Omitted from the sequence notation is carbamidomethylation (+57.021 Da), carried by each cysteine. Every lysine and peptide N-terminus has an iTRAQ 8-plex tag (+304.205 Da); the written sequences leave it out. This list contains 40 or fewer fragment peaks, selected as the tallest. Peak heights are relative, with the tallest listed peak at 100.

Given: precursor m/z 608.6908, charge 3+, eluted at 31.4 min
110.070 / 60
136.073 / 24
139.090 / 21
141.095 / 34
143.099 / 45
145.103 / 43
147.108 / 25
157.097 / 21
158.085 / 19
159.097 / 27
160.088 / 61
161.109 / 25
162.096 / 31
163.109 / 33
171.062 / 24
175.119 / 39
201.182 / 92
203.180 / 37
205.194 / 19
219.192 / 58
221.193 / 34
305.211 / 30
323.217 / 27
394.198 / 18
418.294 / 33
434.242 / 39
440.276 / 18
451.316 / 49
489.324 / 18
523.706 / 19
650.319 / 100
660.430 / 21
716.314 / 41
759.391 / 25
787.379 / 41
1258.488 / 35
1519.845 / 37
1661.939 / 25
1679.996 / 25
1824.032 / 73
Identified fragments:
305.211 intact tag
418.294 b(1)
451.316 y(1)
660.430 b(3)
Suggested sequence: LLEGEEERLK [90%]
Formula: C66[13C]14H138N20[15N]2O25
Precursor error: -5.9 ppm
Share of listed intensity explained: 9%
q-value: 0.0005
Observed mass: 1823.051 Da
Stretches of unproven order: L2-E3, G4-L9

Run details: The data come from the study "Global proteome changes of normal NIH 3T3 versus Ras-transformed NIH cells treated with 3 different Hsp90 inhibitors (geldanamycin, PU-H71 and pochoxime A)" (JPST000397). Material from Mus musculus was analysed. Recorded for this sample: material: cultured fibroblast cells; time: 24 h treatment; medium: DMEM with 10% fetal bovine serum; mixed in run: normal NIH-3T3 and Ras-transformed NIH-3T3 cells treated with vehicle (DMSO), geldanamycin, PU-H71 or pochoxime A. The proteins had been digested by trypsin. The data come from TripleTOF 5600.